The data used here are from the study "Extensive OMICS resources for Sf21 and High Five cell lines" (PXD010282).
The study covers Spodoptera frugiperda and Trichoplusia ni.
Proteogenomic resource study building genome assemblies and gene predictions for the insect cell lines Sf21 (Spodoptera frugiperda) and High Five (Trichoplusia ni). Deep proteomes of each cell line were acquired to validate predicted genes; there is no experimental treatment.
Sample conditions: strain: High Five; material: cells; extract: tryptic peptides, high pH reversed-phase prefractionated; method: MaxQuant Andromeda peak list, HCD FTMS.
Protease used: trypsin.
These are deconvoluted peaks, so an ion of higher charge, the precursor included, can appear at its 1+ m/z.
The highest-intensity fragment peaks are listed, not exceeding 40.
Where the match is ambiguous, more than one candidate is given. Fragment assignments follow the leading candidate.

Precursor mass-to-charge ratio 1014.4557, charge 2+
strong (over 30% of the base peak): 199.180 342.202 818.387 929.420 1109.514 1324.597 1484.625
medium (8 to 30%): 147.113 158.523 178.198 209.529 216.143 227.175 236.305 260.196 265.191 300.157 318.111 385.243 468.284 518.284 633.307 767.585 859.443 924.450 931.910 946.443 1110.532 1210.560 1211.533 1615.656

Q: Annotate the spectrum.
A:
y1 +K 147.11
y2 +I 260.20
y4 +EE 518.28
y5 +D 633.31
y7 +GQ 818.39
y8 +Q 946.44
y9 +Y 1109.51
y10 +T 1210.56
y11 +N 1324.60
y12 +C[Carbamidomethyl] 1484.63
y13 +M 1615.66
b2 +LL 227.18
b3 +D 342.20
y8-NH3 929.42
a2 199.18
LDA internal 300.16
DAM internal 318.11

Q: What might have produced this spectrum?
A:
1. LLDAMC[Carbamidomethyl]NTYQGQDEEIK [confident, 99%]

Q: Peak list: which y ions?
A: y1, y2, y4, y5, y7, y8, y9, y10, y11, y12 and y13.

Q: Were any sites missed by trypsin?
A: The peptide contains none.

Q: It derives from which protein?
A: Protein PTCD3 homolog, mitochondrial-like (LOC113508484, A0A7E5X4M0, Trichoplusia ni), residues 513 to 529.